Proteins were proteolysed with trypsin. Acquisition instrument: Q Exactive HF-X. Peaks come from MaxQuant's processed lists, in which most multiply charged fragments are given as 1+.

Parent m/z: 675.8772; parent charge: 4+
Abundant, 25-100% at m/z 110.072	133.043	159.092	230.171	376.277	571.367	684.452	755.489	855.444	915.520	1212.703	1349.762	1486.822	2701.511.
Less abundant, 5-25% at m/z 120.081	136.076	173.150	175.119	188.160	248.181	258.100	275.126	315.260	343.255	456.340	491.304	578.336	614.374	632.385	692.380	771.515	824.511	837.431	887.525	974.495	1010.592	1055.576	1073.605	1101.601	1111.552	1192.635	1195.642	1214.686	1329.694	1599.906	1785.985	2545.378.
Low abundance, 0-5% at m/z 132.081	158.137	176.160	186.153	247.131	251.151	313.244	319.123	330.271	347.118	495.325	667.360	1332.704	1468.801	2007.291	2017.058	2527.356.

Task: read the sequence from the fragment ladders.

The precursor ion at m/z 675.8772 carries charge 4+, so its neutral mass is 2699.480 Da.

y series | from C-terminus | start H2O + H+ (19.018):
y1 376.277: +357.259 = K(+229.16)
y2 491.304: +115.027 = D
y3 578.336: +87.032 = S
y4 692.380: +114.044 = N
y5 855.444: +163.064 = Y
y6 1212.703: +357.259 = K(+229.16)
y7 1349.762: +137.059 = H
y8 1486.822: +137.060 = H
y9 1599.906: +113.084 = L/I
y10 1785.985: +186.079 = W
y12 2017.058: +231.073 = possibly A + C(+57.02) (order not shown)
Remaining mass between the last y ion and MH+: 683.43 = an unresolved gap

The b series is read from the N-terminus and starts from a proton (1.007):
b1 343.255: +342.248 = L/I with the terminal +229.16
b2 456.340: +113.085 = L/I
b3 571.367: +115.027 = D
b4 684.452: +113.085 = L/I
b5 755.489: +71.037 = A
b6 915.520: +160.031 = C(+57.02)
b7 1101.601: +186.081 = W
b8 1214.686: +113.085 = L/I

Spectrum assigned to [TMT6plex]-LLDIAC[Carbamidomethyl]WIHHK[TMT6plex]YNSDK[TMT6plex] (calc. 2699.483 Da). The masses do not tell L from I, so that choice is not read from the ladders.

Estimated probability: 99%
Peak identities: {"110.072": "imm H", "133.043": "imm C(cam)", "136.076": "imm Y", "159.092": "imm W", "230.171": "tag ion", "247.131": "int(HH-CO)", "251.151": "int(IH)", "275.126": "int(HH)", "315.260": "a1", "319.123": "int(C[Carbamidomethyl]W-CO)", "343.255": "b1", "347.118": "int(C[Carbamidomethyl]W)", "376.277": "y1", "456.340": "b2", "491.304": "y2", "495.325": "int(HK[TMT6plex])", "571.367": "b3", "578.336": "y3", "632.385": "int(HHK[TMT6plex])", "684.452": "b4", "692.380": "y4", "755.489": "b5", "837.431": "y5-H2O", "855.444": "y5", "887.525": "a6", "915.520": "b6", "1073.605": "a7", "1101.601": "b7", "1212.703": "y6", "1214.686": "b8", "1349.762": "y7", "1468.801": "y8-H2O", "1486.822": "y8", "1599.906": "y9", "1785.985": "y10", "2017.058": "y12"}